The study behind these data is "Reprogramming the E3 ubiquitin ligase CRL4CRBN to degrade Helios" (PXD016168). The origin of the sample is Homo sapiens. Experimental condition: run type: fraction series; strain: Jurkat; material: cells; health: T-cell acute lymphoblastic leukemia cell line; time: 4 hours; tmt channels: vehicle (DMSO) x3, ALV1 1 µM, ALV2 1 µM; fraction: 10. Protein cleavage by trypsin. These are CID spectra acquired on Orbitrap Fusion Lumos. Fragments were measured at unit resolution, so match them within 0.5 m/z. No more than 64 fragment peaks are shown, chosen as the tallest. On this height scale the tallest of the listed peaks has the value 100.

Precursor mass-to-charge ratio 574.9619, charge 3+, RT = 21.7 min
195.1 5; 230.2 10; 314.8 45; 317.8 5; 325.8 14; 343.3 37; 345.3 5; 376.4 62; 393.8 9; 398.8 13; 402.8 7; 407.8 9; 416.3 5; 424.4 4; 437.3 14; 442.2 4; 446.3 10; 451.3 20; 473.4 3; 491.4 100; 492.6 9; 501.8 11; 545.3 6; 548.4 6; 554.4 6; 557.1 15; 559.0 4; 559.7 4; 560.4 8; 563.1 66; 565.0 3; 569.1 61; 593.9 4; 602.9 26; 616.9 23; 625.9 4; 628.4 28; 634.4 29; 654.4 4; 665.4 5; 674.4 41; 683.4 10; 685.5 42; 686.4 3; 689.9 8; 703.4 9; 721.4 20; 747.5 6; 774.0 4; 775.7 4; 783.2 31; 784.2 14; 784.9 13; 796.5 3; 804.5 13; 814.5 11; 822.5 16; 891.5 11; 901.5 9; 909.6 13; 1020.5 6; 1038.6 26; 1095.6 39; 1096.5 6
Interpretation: (+229.16)-DAFASTSEGHDK(+229.16) (very strong)
PTMs: a TMT 6/10/11-plex tag on the N-terminus and a TMT 6/10/11-plex tag on K12
Chemical formula: C68[13C]8H117N17[15N]2O26
Share of listed intensity explained: 71%
Observed mass: 1721.864 Da
Order not fixed by the main ion series: F3-A4
Peak assignments: 376.4 -> y1; 491.4 -> y2; 628.4 -> y3; 314.8 -> y3++; 685.5 -> y4; 343.3 -> y4++; 814.5 -> y5; 407.8 -> y5++; 901.5 -> y6; 451.3 -> y6++; 501.8 -> y7++; 654.4 -> y10++; 689.9 -> y11++; 345.3 -> b1; 416.3 -> b2; 634.4 -> b4; 721.4 -> b5; 822.5 -> b6; 909.6 -> b7; 1038.6 -> b8; 1095.6 -> b9; 548.4 -> b9++; 616.9 -> b10++; 674.4 -> b11++; 473.4 -> y2-H2O; 796.5 -> y5-H2O; 703.4 -> b5-H2O; 804.5 -> b6-H2O; 402.8 -> b6-H2O++; 891.5 -> b7-H2O; 446.3 -> b7-H2O++; 1020.5 -> b8-H2O; 665.4 -> b11-H2O++; 569.1 -> p-H2O+++; 492.6 -> y2 M+1; 686.4 -> y4 M+1; 1096.5 -> b9 M+1